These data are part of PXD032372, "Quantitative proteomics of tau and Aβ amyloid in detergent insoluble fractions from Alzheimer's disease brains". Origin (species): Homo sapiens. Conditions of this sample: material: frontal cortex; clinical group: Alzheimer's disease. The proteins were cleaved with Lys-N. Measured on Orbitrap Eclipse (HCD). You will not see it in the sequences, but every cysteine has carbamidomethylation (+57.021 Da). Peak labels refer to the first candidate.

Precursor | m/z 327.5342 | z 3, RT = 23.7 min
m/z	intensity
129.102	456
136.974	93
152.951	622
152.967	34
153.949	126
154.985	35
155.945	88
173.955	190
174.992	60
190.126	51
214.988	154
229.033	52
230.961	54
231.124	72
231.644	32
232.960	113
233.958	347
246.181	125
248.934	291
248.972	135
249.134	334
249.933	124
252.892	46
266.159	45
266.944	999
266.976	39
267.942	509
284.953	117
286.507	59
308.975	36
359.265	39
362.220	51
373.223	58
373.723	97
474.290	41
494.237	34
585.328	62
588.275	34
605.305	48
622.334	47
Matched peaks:
m/z 246.181: y2
m/z 359.265: y3
m/z 474.290: y4
m/z 266.159: b2
m/z 190.126: b3++
m/z 622.334: b5
m/z 585.328: y5-NH3
m/z 249.134: b2-NH3
m/z 362.220: b3-NH3
m/z 605.305: b5-NH3
Leading candidate: KHLQDIKV
Estimated confidence: 90%
PTMs: none
Molecular formula: C44H77N13O12
Calculated mass: 979.5815 Da
Precursor mass error: -0.7 ppm
Bond coverage: 5 of 7
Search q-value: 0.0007
Protein: Nucleosome assembly protein 1-like 4 (NAP1L4, Q99733)
Location: 186-193
Protein's organism: Homo sapiens
Order not fixed by the main ion series: K1-H2, K7-V8